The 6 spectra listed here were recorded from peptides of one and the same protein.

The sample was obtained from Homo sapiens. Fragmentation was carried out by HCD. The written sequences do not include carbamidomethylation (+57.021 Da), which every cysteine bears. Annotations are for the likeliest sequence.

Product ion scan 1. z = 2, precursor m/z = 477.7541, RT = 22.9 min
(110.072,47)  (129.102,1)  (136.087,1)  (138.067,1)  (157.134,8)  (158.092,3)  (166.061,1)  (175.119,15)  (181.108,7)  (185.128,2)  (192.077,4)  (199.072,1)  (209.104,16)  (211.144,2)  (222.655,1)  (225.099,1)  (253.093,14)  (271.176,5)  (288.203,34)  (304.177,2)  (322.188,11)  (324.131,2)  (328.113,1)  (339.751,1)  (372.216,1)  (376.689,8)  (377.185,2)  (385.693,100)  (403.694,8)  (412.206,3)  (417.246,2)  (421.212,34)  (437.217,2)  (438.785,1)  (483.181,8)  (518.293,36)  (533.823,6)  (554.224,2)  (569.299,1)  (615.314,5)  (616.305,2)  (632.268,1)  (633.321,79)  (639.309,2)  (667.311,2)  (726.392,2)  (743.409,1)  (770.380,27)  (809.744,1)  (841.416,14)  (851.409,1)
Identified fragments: 110.072 is imm H | 157.134 is a2 | 158.092 is y1-NH3 | 175.119 is y1 | 181.108 is internal AH-CO | 185.128 is b2 | 209.104 is internal AH | 225.099 is internal HD-CO | 253.093 is internal HD | 271.176 is y2-NH3 | 288.203 is y2 | 304.177 is b3-H2O | 322.188 is b3 | 324.131 is internal AHD | 376.689 is y6-H2O²⁺ | 385.693 is y6²⁺ | 412.206 is y7-H2O²⁺ | 417.246 is y3 | 421.212 is y7²⁺ | 437.217 is b4 | 483.181 is internal HDTE | 518.293 is y4 | 615.314 is y5-H2O | 633.321 is y5 | 639.309 is a6 | 667.311 is b6 | 770.380 is y6 | 841.416 is y7
Ranked matches:
1. IAHDTEIR - very strong

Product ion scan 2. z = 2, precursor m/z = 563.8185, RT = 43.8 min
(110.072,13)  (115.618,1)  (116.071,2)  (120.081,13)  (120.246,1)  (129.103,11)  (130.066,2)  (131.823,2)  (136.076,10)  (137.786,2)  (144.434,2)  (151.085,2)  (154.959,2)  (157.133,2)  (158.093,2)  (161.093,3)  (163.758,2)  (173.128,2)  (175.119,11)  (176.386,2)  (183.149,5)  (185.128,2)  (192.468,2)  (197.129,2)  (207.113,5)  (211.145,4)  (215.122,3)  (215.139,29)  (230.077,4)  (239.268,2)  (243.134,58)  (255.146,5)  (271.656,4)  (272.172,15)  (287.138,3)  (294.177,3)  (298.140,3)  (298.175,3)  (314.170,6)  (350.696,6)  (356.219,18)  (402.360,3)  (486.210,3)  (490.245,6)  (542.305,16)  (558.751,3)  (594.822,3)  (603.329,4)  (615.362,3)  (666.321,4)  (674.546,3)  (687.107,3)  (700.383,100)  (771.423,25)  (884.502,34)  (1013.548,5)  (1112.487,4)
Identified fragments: 157.133 is internal LA-CO | 158.093 is y1-NH3 | 175.119 is y1 | 183.149 is internal PL-CO | 185.128 is internal LA | 211.145 is internal PL | 215.139 is a2 | 243.134 is b2 | 255.146 is y2-NH3 | 272.172 is y2 | 298.175 is internal PLS | 314.170 is internal ELA | 350.696 is y6²⁺ | 356.219 is b3 | 490.245 is y4 | 603.329 is y5 | 700.383 is y6 | 771.423 is y7 | 884.502 is y8 | 1013.548 is y9
Ranked matches:
1. IELAPLSMPR - very strong

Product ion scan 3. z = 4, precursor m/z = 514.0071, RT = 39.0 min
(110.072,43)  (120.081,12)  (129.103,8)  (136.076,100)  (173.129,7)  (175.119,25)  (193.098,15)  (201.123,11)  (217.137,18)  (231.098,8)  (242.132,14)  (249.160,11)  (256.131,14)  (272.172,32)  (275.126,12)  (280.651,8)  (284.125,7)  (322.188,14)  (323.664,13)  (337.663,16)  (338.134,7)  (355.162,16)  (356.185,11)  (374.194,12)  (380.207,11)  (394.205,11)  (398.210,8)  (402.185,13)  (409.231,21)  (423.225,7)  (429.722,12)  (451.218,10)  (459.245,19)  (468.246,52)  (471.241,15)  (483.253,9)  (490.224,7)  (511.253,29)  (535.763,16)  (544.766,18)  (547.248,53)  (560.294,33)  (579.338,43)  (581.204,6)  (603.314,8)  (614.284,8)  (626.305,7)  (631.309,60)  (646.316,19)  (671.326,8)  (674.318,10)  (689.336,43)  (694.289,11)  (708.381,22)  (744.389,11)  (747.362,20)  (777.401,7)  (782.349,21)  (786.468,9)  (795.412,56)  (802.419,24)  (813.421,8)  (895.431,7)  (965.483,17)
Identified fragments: 110.072 is imm H | 120.081 is imm F | 136.076 is imm Y | 175.119 is y1 | 231.098 is internal TE | 256.131 is b4²⁺ | 275.126 is b2 | 280.651 is y4²⁺ | 322.188 is y2 | 337.663 is b5²⁺ | 356.185 is b3-H2O | 374.194 is b3 | 394.205 is b6²⁺ | 429.722 is b7²⁺ | 459.245 is y3 | 471.241 is b8-H2O²⁺ | 483.253 is y7²⁺ | 511.253 is b4 | 535.763 is b9-H2O²⁺ | 544.766 is b9²⁺ | 560.294 is y4 | 626.305 is b10²⁺ | 671.326 is y5-H2O | 674.318 is b5 | 689.336 is y5 | 747.362 is b12²⁺ | 802.419 is y6 | 965.483 is y7
Ranked matches:
1. HHVHYLATEYLETHFR - very strong

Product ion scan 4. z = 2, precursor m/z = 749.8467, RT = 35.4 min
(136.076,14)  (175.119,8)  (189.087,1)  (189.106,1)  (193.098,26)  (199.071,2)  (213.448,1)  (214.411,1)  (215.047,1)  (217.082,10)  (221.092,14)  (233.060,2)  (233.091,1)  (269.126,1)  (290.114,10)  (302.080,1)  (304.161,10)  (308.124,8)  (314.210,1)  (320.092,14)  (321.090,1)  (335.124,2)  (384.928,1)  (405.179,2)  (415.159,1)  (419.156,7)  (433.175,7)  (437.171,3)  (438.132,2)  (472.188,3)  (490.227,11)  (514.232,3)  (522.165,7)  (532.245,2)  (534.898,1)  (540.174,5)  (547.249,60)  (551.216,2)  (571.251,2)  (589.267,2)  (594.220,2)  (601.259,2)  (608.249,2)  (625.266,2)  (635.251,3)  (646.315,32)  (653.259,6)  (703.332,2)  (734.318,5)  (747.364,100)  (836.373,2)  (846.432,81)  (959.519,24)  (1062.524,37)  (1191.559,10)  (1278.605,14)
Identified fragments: 136.076 is imm Y | 175.119 is y1 | 189.087 is internal SE-CO | 199.071 is internal SE-H2O | 217.082 is internal SE | 233.091 is b2-H2O | 304.161 is y2 | 314.210 is internal IVT | 490.227 is y4 | 522.165 is b4-H2O | 540.174 is b4 | 547.249 is y5 | 625.266 is a5 | 635.251 is b5-H2O | 646.315 is y6 | 653.259 is b5 | 734.318 is b6-H2O | 747.364 is y7 | 846.432 is y8 | 959.519 is y9
Ranked matches:
1. YSECIVTVGGEER - very strong

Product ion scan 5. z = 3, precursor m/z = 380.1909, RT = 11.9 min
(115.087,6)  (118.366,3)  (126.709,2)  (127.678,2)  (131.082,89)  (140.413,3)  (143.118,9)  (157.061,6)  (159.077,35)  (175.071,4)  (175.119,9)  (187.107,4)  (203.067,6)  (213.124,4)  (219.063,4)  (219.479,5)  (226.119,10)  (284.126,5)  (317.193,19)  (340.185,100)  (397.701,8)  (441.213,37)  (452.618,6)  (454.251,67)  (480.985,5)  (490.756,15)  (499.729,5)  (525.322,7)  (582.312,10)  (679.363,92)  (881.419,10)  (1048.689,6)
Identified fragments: 131.082 is a2 | 159.077 is b2 | 175.071 is internal SD-CO | 175.119 is y1 | 187.107 is internal VS | 203.067 is internal SD | 226.119 is internal PQ | 317.193 is y3 | 340.185 is y6²⁺ | 397.701 is y7²⁺ | 441.213 is y8²⁺ | 454.251 is y4 | 490.756 is y9²⁺ | 582.312 is y5 | 679.363 is y6 | 881.419 is y8
Ranked matches:
1. SAVSDPQHAAR - very strong

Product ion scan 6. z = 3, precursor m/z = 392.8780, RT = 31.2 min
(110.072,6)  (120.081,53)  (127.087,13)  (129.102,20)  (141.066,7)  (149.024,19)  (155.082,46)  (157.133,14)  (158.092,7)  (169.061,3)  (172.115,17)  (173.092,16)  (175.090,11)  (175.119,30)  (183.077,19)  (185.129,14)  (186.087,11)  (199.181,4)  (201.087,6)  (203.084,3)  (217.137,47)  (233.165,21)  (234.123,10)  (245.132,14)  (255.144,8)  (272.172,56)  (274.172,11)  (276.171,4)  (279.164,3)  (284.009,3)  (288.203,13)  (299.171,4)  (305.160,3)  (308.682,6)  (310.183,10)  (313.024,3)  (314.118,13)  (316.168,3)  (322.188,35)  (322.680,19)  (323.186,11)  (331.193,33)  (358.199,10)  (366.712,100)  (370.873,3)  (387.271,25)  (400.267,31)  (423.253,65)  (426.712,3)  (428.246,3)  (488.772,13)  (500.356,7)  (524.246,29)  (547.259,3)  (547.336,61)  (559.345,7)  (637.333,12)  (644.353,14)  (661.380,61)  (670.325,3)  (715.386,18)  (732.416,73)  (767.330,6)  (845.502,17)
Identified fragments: 120.081 is imm F | 157.133 is internal LA-CO | 158.092 is y1-NH3 | 173.092 is a2 | 175.090 is internal AM-CO | 175.119 is y1 | 183.077 is b2-H2O | 185.129 is internal LA | 186.087 is internal AN | 201.087 is b2 | 203.084 is internal AM | 217.137 is internal ML-CO | 245.132 is internal ML | 255.144 is y2-NH3 | 272.172 is y2 | 274.172 is y4²⁺ | 276.171 is internal FK | 299.171 is internal LAN | 314.118 is b3-H2O | 316.168 is internal AML | 322.680 is y5-NH3²⁺ | 331.193 is y5²⁺ | 358.199 is y6-NH3²⁺ | 366.712 is y6²⁺ | 400.267 is y3 | 423.253 is y7²⁺ | 488.772 is y8²⁺ | 547.336 is y4 | 644.353 is y5-NH3 | 661.380 is y5 | 715.386 is y6-NH3 | 732.416 is y6 | 845.502 is y7
Ranked matches:
1. EAMLANFKPR - very strong

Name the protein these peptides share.
Gigaxonin (GAN, Q9H2C0).

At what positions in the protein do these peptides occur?
SAVSDPQHAAR (5-15), HHVHYLATEYLETHFR (147-162), IAHDTEIR (203-210), EAMLANFKPR (260-269), YSECIVTVGGEER (271-283), IELAPLSMPR (307-316).

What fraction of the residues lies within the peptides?
Coverage: 68 of 597 residues, 11%.